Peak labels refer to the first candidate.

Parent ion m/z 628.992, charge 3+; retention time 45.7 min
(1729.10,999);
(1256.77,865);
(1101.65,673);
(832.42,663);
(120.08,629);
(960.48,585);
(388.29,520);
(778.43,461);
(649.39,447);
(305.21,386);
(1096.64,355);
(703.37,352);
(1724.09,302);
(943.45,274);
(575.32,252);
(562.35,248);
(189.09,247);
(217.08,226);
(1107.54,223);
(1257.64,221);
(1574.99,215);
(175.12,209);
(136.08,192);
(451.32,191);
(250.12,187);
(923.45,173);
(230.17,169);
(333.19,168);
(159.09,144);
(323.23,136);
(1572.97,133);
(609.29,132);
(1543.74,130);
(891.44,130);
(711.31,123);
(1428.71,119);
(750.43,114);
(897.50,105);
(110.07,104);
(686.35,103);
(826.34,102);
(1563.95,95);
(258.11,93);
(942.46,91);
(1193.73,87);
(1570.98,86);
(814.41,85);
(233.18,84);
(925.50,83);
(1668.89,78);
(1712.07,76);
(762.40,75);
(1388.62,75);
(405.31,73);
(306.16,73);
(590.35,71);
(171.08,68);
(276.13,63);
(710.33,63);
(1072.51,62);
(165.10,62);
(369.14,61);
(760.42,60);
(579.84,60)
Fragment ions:
y1 +R: 175.12
y3 +SA: 333.19
y5 +LE: 575.32
y6 +Q: 703.37
y7 +E: 832.42
y8 +Q: 960.48
y9 +F: 1107.54
y11 +K[+304.2071]E: 1668.89
b2 +SE: 217.08
b3 +K[+304.2071]: 649.39
b4 +E: 778.43
b5 +F: 925.50
y6-NH3: 686.35
y7-H2O: 814.41
y8-H2O: 942.46
y8-NH3: 943.45
b4-H2O: 760.42
a2: 189.09
a4: 750.43
a5: 897.50
imm(F): 120.08
whole tag: 305.21
Call: SEK[+304.2071]EFQEQLESAR
Assignment confidence: 99%
Molecular formula: C74[13C]7H130N20[15N]2O29 | Calculated monoisotopic mass: 1883.9550 Da | From protein: Methylcrotonoyl-CoA carboxylase subunit alpha, mitochondrial (Mccc1, Q5I0C3) | Position in protein: 216-228 | Protein's organism: Rattus norvegicus | Order not fixed by the main ion series: S1-E2, L9-E10, S11-A12

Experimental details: Taxon: Rattus norvegicus. The sample: material: hippocampus; time: young adult (8 weeks old at start); tmt mix: ethanol gavage and water gavage rats; fraction: 4. Enzyme: trypsin. Instrument used: Q Exactive HF.